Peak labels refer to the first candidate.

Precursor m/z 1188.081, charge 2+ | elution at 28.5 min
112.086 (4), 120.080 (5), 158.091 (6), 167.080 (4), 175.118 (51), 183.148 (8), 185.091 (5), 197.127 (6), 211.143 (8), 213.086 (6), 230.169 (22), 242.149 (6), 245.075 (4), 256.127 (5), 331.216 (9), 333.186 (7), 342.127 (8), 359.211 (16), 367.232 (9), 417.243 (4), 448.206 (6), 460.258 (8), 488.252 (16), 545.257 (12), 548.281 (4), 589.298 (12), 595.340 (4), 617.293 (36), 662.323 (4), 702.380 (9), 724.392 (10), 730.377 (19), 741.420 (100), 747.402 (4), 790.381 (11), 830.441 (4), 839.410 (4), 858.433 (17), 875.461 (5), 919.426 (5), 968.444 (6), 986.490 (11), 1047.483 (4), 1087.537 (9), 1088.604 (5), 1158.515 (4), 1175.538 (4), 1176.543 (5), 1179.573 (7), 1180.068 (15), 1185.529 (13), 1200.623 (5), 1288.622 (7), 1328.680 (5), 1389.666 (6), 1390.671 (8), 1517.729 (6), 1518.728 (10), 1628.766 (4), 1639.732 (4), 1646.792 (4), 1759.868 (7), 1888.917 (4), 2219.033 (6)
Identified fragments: 175.118 is y1 +R, 417.243 is y3 +LE, 548.281 is y4 +M, 662.323 is y5 +N, 790.381 is y6 +Q, 919.426 is y7 +E, 1047.483 is y8 +Q, 1175.538 is y9 +Q, 1288.622 is y10 +L, 1389.666 is y11 +T, 1517.729 is y12 +Q, 359.211 is b1 +[TMT6plex]-E, 488.252 is b2 +E, 617.293 is b3 +E, 730.377 is b4 +L, 858.433 is b5 +Q, 986.490 is b6 +Q, 1087.537 is b7 +T, 1200.623 is b8 +L, 1328.680 is b9 +Q, 158.091 is y1-NH3, 1158.515 is y9-NH3, 1628.766 is y13-NH3, 331.216 is a1, 460.258 is a2, 589.298 is a3, 702.380 is a4, 830.441 is a5, 1179.573 is parent-NH3^2+, 242.149 is internal LQ, 112.086 is imm R-NH3, 230.169 is cleaved tag, 1176.543 is y9 isotope, 1180.068 is parent-NH3^2+ isotope, 1390.671 is y11 isotope, 1518.728 is y12 isotope
Likeliest peptide: [TMT6plex]-EEELQQTLQQEQNMLER (99%)
Modifications: a TMT 6/10/11-plex tag on the N-terminus | Formula: C95[13C]4H164N27[15N]O37S | Calculated mass: 2374.1637 Da | Matched intensity: 58% | Bond coverage: 15 of 16 | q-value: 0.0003 | Order not shown by the fragments: L15-E16

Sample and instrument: Protease: trypsin. The spectra were recorded with HCD fragmentation.